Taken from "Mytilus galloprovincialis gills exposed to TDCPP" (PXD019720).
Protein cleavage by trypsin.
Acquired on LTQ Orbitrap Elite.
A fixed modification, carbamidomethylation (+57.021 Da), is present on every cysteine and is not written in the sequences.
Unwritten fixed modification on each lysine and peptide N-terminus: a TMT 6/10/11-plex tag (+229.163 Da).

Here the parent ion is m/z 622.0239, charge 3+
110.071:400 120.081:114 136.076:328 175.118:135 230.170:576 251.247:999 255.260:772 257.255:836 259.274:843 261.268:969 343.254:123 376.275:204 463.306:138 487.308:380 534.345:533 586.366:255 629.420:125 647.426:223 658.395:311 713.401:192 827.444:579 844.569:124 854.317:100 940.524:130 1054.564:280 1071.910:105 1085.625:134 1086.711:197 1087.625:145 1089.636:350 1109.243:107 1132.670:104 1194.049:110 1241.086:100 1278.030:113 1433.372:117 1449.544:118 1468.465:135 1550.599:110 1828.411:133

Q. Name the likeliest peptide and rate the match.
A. GLSPENLNYLASK
P(correct): 98%

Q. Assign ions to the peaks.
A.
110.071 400 ?
120.081 114 ?
136.076 328 immonium Y
175.118 135 ?
230.170 576 cleaved tag
251.247 999 ?
255.260 772 ?
257.255 836 ?
259.274 843 ?
261.268 969 ?
343.254 123 ?
376.275 204 y1
463.306 138 y2
487.308 380 b3
534.345 533 y3
586.366 255 ?
629.420 125 y4-18
647.426 223 y4
658.395 311 ?
713.401 192 b5
827.444 579 b6
844.569 124 ?
854.317 100 ?
940.524 130 b7
1054.564 280 b8
1071.910 105 ?
1085.625 134 ?
1086.711 197 ?
1087.625 145 ?
1089.636 350 ?
1109.243 107 ?
1132.670 104 ?
1194.049 110 ?
1241.086 100 ?
1278.030 113 ?
1433.372 117 ?
1449.544 118 ?
1468.465 135 ?
1550.599 110 ?
1828.411 133 ?